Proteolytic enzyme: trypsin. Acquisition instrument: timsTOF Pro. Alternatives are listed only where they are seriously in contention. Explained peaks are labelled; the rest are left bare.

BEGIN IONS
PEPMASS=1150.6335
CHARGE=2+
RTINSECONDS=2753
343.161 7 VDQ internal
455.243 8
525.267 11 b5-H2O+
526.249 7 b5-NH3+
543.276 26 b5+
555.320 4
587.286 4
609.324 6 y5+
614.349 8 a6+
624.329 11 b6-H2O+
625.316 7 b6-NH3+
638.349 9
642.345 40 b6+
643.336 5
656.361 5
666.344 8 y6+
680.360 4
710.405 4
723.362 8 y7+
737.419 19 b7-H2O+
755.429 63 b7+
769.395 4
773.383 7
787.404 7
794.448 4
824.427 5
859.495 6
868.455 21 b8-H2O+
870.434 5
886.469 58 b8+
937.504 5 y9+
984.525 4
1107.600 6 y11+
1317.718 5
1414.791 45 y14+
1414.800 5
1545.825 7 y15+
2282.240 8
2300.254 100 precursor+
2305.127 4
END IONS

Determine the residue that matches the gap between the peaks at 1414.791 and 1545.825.
The residue matching the gap of 131.034 is methionine (M), residue mass 131.040.

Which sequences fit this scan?
SLVDQVIMPPIGLLTGGLDFSK (99%)